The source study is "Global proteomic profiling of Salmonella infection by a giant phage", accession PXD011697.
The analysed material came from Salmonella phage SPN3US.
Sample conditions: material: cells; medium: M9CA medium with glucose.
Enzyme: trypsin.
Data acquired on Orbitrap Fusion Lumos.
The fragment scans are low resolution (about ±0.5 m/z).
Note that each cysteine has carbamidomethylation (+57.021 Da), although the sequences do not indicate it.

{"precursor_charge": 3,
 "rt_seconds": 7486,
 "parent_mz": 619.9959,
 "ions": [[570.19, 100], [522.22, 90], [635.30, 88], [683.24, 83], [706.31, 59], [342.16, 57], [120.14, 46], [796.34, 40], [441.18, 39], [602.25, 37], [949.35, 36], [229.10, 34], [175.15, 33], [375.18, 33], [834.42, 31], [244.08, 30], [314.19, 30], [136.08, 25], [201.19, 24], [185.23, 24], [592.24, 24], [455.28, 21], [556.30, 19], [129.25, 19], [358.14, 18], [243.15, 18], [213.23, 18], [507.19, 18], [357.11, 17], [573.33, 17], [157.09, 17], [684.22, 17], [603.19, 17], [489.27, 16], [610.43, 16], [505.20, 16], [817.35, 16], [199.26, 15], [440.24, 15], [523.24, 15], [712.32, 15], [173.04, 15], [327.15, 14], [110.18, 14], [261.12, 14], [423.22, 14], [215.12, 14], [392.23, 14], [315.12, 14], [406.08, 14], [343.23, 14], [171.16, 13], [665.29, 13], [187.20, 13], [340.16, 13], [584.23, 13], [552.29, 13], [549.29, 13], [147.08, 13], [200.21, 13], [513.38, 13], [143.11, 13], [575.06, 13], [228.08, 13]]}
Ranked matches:
1. (+26)-EWVELLLDQALFAER (90%)
PTMs: an acetaldehyde adduct on the N-terminus; Matched intensity: 57%; Measured neutral mass: 1856.966 Da
Fragment ions: 120.14 [imm(F)], 157.09 [y1-H2O], 175.15 [y1], 314.19 [a2], 342.16 [b2], 357.11 [y3-H2O], 358.14 [y3-NH3], 375.18 [y3], 441.18 [b3], 455.28 [b7²⁺], 505.20 [y4-NH3], 522.22 [y4], 523.24 [y4 iso1], 570.19 [b4], 635.30 [y5], 665.29 [b5-H2O], 683.24 [b5], 684.22 [b5 iso1], 706.31 [y6], 796.34 [b6], 817.35 [y7-NH3], 834.42 [y7], 949.35 [y8]